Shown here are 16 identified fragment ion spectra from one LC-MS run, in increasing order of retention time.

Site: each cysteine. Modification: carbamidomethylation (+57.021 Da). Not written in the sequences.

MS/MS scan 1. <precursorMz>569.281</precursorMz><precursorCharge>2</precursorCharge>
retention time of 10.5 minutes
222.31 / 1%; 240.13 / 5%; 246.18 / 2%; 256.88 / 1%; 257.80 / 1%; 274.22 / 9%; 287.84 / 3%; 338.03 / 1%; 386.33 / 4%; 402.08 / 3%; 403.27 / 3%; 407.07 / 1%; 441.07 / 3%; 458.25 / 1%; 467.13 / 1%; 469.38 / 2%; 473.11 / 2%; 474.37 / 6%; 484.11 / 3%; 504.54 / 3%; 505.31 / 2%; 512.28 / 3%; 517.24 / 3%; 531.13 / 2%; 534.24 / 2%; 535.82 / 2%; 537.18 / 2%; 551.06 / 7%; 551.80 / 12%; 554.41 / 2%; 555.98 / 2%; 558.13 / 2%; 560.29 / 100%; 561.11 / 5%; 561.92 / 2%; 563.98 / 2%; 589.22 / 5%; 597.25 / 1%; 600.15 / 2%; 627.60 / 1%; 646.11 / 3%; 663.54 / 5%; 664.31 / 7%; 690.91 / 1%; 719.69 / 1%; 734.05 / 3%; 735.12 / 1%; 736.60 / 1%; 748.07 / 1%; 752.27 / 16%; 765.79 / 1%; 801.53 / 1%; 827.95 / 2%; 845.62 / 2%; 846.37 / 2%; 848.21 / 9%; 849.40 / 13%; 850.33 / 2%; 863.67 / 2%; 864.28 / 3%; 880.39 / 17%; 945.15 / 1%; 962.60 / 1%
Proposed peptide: EKQYDAEVR 99%
Modifications: none; Share of listed intensity explained: 56%
Marked peaks: 274.22: y2, 403.27: y3, 474.37: y4, 589.22: y5, 752.27: y6, 880.39: y7, 664.31: b5, 864.28: b7, 240.13: b2-H2O, 531.13: b4-H2O, 560.29: prec-H2O 2+

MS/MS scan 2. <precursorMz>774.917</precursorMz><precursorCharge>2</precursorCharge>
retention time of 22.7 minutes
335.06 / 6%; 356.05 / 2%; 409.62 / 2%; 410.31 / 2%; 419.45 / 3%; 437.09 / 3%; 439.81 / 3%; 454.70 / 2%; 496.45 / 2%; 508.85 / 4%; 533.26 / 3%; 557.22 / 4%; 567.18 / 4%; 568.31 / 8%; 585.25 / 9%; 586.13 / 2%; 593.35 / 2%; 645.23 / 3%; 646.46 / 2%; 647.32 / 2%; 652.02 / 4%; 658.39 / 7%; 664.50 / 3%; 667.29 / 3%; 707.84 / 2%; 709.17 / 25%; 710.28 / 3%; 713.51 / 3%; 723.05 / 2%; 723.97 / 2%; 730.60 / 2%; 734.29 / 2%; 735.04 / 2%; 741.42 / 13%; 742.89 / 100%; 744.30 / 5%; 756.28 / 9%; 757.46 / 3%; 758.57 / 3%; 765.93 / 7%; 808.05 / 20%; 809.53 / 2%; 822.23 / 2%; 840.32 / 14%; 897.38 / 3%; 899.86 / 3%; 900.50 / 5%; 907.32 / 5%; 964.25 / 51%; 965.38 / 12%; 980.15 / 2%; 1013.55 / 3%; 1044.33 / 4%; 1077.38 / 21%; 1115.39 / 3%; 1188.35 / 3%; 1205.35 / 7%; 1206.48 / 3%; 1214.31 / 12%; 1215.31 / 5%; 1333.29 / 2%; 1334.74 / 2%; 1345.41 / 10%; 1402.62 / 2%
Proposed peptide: SKQQIGVVGM[Oxidation]AVMGK 99%
Modifications: oxidation on M10; Share of listed intensity explained: 55%
Marked peaks: 335.06: y3, 652.02: y6, 709.17: y7, 808.05: y8, 907.32: y9, 964.25: y10, 1077.38: y11, 1205.35: y12, 667.29: y13 2+, 585.25: b5, 741.42: b7, 840.32: b8, 897.38: b9, 1044.33: b10, 1115.39: b11, 1214.31: b12, 1345.41: b13, 1402.62: b14, 1188.35: y12-NH3, 567.18: b5-H2O, 568.31: b5-NH3, 822.23: b8-H2O, 557.22: a5, 586.13: b5 M+1, 710.28: y7 M+1, 965.38: y10 M+1, 1206.48: y12 M+1, 1215.31: b12 M+1

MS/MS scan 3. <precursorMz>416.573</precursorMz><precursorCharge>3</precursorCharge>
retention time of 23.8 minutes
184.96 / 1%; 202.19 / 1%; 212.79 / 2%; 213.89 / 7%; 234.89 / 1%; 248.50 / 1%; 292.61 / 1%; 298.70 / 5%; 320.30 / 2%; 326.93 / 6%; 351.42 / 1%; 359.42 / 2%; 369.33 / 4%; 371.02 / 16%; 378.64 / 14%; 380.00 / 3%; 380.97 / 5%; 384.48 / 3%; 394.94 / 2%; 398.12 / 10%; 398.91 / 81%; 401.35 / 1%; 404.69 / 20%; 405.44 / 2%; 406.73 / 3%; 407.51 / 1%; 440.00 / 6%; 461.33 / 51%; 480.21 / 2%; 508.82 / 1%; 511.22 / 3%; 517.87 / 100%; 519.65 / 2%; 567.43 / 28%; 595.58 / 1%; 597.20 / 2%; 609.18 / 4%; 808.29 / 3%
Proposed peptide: GGVILAKEEFGK 99%
Modifications: none; Share of listed intensity explained: 61%
Marked peaks: 609.18: y5, 369.33: y6 2+, 808.29: y7, 404.69: y7 2+, 461.33: y8 2+, 517.87: y9 2+, 567.43: y10 2+, 378.64: y10 3+, 213.89: b3, 326.93: b4, 511.22: b6, 384.48: b8 2+

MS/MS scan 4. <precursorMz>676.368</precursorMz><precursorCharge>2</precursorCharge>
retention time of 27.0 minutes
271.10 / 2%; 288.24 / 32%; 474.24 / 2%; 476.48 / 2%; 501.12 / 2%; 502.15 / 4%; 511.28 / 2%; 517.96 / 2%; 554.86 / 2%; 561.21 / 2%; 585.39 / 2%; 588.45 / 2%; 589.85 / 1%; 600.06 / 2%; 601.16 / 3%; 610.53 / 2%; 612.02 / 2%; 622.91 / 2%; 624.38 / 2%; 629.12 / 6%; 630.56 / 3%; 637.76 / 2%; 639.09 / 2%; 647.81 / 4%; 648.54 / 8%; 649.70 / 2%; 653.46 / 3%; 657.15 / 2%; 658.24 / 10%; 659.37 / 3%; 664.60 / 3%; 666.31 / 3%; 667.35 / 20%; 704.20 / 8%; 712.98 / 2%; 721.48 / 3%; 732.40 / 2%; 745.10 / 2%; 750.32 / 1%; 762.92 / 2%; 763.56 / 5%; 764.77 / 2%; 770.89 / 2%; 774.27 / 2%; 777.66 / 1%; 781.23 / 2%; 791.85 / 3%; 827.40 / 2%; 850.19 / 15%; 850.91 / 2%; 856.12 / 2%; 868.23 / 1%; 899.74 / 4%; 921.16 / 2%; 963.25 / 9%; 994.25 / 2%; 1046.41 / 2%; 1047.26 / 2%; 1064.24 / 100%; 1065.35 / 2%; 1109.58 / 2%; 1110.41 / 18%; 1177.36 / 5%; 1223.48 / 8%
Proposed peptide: KLFLSDSSADIR 99%
Modifications: none; Share of listed intensity explained: 64%
Marked peaks: 288.24: y2, 850.19: y8, 963.25: y9, 1110.41: y10, 1223.48: y11, 502.15: b4, 704.20: b6, 1064.24: b10, 1177.36: b11, 271.10: y2-NH3, 1046.41: b10-H2O, 667.35: prec-H2O 2+, 1065.35: b10 M+1

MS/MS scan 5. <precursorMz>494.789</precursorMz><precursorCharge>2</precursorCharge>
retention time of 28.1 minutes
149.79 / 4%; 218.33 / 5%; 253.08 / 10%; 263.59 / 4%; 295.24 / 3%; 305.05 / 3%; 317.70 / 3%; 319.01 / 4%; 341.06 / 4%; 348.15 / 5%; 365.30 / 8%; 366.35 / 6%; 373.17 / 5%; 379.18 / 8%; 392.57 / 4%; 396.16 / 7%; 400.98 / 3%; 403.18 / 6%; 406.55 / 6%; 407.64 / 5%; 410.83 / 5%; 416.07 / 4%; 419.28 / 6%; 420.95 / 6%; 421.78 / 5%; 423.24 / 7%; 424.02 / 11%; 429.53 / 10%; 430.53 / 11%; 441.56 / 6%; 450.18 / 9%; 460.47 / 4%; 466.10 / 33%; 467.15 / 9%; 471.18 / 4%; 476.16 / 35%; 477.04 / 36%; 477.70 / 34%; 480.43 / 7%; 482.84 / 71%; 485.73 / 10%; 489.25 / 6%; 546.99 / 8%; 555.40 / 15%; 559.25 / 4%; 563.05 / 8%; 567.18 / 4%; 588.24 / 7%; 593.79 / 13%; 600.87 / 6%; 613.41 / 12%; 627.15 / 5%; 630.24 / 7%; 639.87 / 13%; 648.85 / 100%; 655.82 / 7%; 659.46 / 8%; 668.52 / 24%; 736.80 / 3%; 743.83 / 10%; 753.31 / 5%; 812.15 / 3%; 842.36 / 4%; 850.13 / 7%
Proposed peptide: ASSIAEVLAK 90%
Modifications: none; Share of listed intensity explained: 3%
Marked peaks: 743.83: y7, 430.53: y4 or b5

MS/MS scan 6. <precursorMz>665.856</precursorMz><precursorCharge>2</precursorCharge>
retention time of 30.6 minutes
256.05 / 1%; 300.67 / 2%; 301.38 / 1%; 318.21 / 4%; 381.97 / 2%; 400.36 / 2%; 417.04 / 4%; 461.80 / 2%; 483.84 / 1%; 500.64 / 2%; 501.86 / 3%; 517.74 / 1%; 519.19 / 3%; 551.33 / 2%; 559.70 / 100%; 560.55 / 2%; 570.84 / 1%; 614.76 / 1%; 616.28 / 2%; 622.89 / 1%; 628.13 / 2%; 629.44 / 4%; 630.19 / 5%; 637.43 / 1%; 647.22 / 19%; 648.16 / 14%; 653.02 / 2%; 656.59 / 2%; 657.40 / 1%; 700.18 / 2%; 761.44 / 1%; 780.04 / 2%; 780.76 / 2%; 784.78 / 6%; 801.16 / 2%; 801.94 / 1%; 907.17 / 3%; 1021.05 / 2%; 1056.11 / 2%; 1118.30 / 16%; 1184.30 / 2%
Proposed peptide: VLPNFEENLQK 99%
Modifications: none; Share of listed intensity explained: 54%
Marked peaks: 907.17: y7, 1118.30: y9, 559.70: y9 2+, 801.16: a7, 656.59: prec-H2O 2+

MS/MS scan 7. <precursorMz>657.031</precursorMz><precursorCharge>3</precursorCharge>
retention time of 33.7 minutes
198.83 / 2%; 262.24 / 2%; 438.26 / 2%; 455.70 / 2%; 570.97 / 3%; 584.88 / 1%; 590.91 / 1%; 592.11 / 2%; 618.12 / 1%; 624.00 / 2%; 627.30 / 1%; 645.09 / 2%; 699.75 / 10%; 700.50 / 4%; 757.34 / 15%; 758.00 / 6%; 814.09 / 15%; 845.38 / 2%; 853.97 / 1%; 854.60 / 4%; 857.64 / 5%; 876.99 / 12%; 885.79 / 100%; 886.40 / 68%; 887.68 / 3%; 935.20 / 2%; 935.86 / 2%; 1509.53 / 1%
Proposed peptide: VVGSLDPALNIGKISQDSR 90%
Modifications: none; Share of listed intensity explained: 62%
Marked peaks: 592.11: y5, 699.75: y13 2+, 757.34: y14 2+, 814.09: y15 2+, 857.64: y16 2+, 885.79: y17 2+, 935.86: y18 2+, 570.97: b6, 854.60: b17 2+, 876.99: y17-H2O 2+

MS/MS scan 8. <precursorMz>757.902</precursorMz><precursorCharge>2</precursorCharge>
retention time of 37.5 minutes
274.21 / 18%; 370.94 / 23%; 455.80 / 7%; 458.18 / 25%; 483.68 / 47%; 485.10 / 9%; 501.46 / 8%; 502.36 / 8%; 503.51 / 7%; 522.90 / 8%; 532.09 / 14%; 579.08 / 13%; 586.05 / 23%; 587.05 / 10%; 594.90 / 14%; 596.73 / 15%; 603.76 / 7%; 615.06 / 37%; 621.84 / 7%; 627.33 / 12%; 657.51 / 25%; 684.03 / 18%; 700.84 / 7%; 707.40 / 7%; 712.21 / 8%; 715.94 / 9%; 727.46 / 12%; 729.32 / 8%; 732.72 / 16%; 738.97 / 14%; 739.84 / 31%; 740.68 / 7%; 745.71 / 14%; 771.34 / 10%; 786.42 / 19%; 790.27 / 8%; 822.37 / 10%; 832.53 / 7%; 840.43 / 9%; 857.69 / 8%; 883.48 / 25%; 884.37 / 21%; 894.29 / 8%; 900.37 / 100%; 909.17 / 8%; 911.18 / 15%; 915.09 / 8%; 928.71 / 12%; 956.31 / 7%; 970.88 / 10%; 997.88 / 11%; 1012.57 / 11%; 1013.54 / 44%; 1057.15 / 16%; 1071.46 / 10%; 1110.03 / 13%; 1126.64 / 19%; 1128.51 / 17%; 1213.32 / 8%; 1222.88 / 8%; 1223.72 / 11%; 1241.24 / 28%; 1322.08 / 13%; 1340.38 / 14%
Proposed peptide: ESGDLINEAQAIVR 99%
Modifications: none; Share of listed intensity explained: 41%
Marked peaks: 274.21: y2, 458.18: y4, 586.05: y5, 657.51: y6, 786.42: y7, 900.37: y8, 1013.54: y9, 1126.64: y10, 615.06: b6, 729.32: b7, 1128.51: b11, 1340.38: b13, 370.94: b4-H2O, 712.21: b7-NH3, 911.18: b9-H2O, 587.05: y5 M+1

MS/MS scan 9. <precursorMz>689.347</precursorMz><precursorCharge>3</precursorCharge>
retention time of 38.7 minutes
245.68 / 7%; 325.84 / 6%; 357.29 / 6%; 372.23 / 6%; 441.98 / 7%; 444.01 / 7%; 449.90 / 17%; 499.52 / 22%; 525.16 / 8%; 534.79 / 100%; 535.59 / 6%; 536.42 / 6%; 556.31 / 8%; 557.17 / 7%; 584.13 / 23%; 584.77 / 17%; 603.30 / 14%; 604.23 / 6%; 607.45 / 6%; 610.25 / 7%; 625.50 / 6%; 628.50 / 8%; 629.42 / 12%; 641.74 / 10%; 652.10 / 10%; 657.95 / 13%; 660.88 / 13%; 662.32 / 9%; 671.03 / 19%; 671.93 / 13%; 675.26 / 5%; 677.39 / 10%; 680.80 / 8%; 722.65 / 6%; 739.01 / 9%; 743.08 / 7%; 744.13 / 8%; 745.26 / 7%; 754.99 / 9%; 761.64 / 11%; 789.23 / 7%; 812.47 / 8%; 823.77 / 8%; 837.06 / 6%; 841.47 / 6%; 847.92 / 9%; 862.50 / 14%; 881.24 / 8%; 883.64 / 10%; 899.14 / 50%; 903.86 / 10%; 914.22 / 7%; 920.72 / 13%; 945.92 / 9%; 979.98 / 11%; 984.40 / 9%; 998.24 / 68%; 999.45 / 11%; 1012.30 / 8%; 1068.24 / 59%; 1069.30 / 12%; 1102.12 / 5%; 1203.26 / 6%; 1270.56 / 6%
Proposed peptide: M[Oxidation]DPETPLVVPEVNPEDLR 90%
Modifications: oxidation on M1; Share of listed intensity explained: 44%
Marked peaks: 743.08: y6, 372.23: y6 2+, 1068.24: y9, 534.79: y9 2+, 584.13: y10 2+, 739.01: y13 2+, 789.23: y14 2+, 899.14: b8, 998.24: b9, 499.52: b9 2+, 662.32: b12 2+, 1069.30: y9 M+1

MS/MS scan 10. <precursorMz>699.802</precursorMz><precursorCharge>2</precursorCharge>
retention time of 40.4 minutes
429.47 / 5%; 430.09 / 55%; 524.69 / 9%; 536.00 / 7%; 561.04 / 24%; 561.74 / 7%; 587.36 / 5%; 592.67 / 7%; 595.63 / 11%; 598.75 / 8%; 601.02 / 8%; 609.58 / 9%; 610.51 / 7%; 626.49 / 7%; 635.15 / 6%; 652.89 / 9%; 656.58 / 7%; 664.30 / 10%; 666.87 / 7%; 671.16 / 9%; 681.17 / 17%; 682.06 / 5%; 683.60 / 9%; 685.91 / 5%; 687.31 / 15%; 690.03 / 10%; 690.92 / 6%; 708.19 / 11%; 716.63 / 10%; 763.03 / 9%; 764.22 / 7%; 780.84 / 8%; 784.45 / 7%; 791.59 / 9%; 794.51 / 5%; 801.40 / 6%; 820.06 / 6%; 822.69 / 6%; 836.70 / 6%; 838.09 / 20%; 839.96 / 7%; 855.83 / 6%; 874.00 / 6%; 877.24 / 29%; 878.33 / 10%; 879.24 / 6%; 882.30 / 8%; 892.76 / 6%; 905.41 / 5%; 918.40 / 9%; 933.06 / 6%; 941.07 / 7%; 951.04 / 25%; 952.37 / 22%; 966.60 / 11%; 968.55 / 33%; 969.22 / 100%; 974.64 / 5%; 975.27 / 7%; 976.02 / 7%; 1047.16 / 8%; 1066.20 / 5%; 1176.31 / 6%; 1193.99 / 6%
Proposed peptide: SDMIDEFMPKGE 99%
Modifications: none; Share of listed intensity explained: 34%
Marked peaks: 430.09: y4, 561.04: y5, 708.19: y6, 952.37: y8, 598.75: y10 2+, 838.09: b7, 969.22: b8, 1066.20: b9, 1176.31: b10-H2O

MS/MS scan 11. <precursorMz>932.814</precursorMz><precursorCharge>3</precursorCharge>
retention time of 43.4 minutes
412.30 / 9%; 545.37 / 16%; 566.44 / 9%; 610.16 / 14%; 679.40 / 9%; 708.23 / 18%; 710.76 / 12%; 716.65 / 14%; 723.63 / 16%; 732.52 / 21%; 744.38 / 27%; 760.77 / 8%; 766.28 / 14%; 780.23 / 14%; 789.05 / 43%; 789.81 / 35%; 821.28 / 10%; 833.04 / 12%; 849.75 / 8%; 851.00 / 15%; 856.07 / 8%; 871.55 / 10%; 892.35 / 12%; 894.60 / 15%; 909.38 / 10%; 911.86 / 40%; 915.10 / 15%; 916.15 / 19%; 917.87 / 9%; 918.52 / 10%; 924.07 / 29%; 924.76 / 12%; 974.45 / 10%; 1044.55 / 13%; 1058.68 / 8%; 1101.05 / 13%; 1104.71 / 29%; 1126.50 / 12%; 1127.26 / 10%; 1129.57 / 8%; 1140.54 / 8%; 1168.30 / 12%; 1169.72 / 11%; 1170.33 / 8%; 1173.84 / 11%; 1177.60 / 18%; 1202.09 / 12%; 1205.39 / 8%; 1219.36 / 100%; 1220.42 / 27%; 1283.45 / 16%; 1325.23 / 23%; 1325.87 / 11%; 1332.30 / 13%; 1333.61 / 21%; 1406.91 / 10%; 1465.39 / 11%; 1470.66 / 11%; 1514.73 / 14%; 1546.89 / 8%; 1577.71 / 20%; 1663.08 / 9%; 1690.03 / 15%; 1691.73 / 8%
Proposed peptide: SEYNKTEDMPIGVLPVDSIYTPISK 90%
Modifications: none; Share of listed intensity explained: 26%
Marked peaks: 545.37: y5, 708.23: y6, 821.28: y7, 1219.36: y11, 716.65: y13 2+, 1577.71: b14, 789.05: b14 2+, 1126.50: b20 2+, 1325.87: b24 2+, 1220.42: y11 M+1

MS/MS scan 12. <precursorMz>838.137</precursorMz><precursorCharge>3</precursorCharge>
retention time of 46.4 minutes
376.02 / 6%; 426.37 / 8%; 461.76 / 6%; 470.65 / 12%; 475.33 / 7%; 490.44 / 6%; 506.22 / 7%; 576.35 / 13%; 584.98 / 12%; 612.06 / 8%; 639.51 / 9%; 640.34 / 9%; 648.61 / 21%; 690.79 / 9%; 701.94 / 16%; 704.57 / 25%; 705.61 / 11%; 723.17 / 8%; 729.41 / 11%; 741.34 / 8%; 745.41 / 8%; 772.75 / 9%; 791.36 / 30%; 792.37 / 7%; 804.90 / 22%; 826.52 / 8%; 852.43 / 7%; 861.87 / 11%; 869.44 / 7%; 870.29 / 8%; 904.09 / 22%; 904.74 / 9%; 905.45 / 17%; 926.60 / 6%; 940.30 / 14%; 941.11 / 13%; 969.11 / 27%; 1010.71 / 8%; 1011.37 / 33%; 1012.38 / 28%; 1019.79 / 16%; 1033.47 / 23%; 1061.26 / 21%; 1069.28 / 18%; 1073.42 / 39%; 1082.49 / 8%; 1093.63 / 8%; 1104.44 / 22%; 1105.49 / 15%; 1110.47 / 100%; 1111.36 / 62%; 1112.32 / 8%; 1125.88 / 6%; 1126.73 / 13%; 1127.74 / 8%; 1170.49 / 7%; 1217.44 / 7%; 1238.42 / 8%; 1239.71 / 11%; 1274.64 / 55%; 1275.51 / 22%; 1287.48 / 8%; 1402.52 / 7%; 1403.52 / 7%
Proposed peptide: RGIELATQAAVKGLAEISQTVNSR 99%
Modifications: none; Share of listed intensity explained: 64%
Marked peaks: 376.02: y3, 475.33: y4, 576.35: y5, 791.36: y7, 1033.47: y9, 1104.44: y10, 1217.44: y11, 1274.64: y12, 1402.52: y13, 701.94: y13 2+, 1093.63: y21 2+, 640.34: b6, 741.34: b7, 869.44: b8, 940.30: b9, 1011.37: b10, 506.22: b10 2+, 1110.47: b11, 804.90: b16 2+, 861.87: b17 2+, 905.45: b18 2+, 969.11: b19 2+, 1019.79: b20 2+, 1069.28: b21 2+, 1125.88: b22 2+, 639.51: b13-H2O 2+, 1010.71: b20-H2O 2+, 648.61: b13 2+ or y19 3+, 792.37: y7 M+1, 1105.49: y10 M+1, 1111.36: b11 M+1, 1275.51: y12 M+1, 1403.52: y13 M+1

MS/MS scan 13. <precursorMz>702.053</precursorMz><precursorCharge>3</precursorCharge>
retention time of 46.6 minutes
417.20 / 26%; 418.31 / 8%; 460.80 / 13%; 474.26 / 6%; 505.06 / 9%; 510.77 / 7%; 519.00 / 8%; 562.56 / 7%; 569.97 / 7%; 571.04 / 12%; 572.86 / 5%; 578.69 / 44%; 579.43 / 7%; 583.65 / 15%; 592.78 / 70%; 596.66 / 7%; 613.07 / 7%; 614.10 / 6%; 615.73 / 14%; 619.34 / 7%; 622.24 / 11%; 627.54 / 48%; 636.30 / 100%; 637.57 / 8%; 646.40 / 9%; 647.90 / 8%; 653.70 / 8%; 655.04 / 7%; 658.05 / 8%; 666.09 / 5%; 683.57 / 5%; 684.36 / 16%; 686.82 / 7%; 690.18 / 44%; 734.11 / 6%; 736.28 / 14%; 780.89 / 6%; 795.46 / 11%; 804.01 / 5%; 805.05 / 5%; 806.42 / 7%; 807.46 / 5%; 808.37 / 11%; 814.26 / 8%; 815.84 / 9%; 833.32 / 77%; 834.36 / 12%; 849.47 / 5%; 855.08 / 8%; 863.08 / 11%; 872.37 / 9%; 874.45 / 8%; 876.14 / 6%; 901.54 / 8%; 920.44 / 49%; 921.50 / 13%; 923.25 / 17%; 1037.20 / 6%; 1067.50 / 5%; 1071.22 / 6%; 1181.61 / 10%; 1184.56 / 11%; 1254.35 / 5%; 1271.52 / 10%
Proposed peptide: LQHVFGIQNFSPVYLVSR 99%
Modifications: none; Share of listed intensity explained: 51%
Marked peaks: 474.26: y4, 736.28: y6, 833.32: y7, 417.20: y7 2+, 920.44: y8, 460.80: y8 2+, 1067.50: y9, 1181.61: y10, 795.46: b7, 1184.56: b10, 592.78: b10 2+, 1271.52: b11, 636.30: b11 2+, 815.84: b14 2+, 872.37: b15 2+, 619.34: y5-H2O, 646.40: y11-H2O 2+, 583.65: b10-H2O 2+, 834.36: y7 M+1, 921.50: y8 M+1

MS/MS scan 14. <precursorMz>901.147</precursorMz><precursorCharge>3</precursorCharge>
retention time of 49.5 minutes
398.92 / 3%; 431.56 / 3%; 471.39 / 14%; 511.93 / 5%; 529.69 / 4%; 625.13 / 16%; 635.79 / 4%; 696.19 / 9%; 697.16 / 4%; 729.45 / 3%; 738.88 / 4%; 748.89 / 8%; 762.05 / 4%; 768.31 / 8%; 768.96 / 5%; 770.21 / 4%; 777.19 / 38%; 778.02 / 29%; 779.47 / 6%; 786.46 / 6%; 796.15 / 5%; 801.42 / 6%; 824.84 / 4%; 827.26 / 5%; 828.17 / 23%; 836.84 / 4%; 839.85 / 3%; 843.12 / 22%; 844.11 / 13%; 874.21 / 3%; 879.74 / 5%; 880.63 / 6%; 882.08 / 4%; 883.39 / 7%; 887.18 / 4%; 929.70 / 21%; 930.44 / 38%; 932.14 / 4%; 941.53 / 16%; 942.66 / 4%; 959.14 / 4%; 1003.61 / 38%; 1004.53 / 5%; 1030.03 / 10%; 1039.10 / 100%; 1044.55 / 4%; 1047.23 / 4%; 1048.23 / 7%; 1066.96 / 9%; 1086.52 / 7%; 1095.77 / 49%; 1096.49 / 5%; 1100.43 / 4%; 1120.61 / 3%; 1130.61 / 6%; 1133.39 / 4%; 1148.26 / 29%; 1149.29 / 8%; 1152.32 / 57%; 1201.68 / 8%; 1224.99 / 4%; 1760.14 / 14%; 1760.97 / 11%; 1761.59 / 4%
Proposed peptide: ADLVLLAM[Oxidation]GFTGPEDTIPDELALKR 99%
Modifications: oxidation on M8; Share of listed intensity explained: 68%
Marked peaks: 941.53: y8, 471.39: y8 2+, 635.79: y11 2+, 748.89: y13 2+, 777.19: y14 2+, 828.17: y15 2+, 930.44: y17 2+, 1003.61: y18 2+, 1039.10: y19 2+, 1095.77: y20 2+, 1152.32: y21 2+, 1201.68: y22 2+, 801.42: y22 3+, 398.92: b4, 511.93: b5, 625.13: b6, 696.19: b7, 843.12: b8, 1047.23: b10, 1148.26: b11, 880.63: b17 2+, 827.26: y7-NH3, 1030.03: y19-H2O 2+, 697.16: b7 M+1, 942.66: y8 M+1, 1149.29: b11 M+1

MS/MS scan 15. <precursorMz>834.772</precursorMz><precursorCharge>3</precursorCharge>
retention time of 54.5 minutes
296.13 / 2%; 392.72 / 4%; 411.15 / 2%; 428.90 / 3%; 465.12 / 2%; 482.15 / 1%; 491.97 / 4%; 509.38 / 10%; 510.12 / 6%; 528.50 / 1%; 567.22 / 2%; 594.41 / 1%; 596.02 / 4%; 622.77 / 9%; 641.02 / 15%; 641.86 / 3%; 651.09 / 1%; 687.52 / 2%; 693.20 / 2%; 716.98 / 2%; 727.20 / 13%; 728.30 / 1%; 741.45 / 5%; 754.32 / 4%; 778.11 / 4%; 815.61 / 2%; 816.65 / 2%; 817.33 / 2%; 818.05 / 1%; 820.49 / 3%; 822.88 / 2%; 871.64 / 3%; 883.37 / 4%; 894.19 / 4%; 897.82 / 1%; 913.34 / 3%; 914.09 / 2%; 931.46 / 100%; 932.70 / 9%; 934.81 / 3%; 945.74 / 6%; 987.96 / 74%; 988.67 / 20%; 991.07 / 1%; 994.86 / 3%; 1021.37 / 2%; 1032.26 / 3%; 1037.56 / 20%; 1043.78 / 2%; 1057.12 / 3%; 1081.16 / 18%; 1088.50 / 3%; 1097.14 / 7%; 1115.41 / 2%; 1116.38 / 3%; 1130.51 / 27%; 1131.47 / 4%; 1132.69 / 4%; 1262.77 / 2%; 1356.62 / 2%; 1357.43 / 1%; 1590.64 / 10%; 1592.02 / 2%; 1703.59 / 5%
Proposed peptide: EIVSVIPEEFIVDGFDGIRDPR 90%
Modifications: none; Share of listed intensity explained: 54%
Marked peaks: 931.46: y16 2+, 987.96: y17 2+, 1037.56: y18 2+, 1081.16: y19 2+, 1116.38: b20 2+, 727.20: b13-H2O 2+, 1130.51: y20 2+ or y10-NH3

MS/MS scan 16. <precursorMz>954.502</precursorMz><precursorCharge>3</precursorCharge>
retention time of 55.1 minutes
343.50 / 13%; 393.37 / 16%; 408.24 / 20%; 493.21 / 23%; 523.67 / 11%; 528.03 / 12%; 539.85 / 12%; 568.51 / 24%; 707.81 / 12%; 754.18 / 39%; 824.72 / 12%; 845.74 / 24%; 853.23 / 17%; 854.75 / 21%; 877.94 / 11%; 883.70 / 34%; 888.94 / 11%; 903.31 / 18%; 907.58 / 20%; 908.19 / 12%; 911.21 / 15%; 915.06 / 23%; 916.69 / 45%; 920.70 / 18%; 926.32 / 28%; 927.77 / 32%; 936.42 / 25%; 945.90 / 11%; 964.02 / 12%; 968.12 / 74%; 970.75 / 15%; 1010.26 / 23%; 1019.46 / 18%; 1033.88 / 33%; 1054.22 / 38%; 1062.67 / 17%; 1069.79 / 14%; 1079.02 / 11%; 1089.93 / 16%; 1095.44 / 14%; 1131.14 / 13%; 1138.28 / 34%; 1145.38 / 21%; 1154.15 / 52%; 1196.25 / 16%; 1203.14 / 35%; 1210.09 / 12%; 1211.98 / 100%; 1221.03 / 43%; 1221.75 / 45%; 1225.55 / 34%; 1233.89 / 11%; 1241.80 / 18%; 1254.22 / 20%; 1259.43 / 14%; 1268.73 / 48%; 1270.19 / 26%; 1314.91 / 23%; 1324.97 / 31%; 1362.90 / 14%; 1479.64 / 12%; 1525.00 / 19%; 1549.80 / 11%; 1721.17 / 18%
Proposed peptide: VLILDEATANIDTETELLIQESM[Oxidation]RK 90%
Modifications: oxidation on M23; Share of listed intensity explained: 34%
Marked peaks: 854.75: y14 2+, 911.21: y15 2+, 968.12: y16 2+, 1054.22: y18 2+, 1211.98: y21 2+, 1268.73: y22 2+, 1324.97: y23 2+, 883.70: y23 3+, 754.18: b7, 926.32: b9, 1203.14: y21-H2O 2+, 1154.15: b21-H2O 2+ or y20 2+

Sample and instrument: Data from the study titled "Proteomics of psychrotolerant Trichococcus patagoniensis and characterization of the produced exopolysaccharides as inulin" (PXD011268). The sample under study is from Trichococcus patagoniensis. Recorded for this sample: strain: DSM 18806T; material: cells; treatment: growth at 30 °C; extract: French press lysate, in-gel tryptic digest; fraction: gel slice b. Digestion protease: trypsin. Spectra from LTQ Orbitrap, fragmentation method CID. Fragment masses are of low resolution, good to about 0.5 m/z.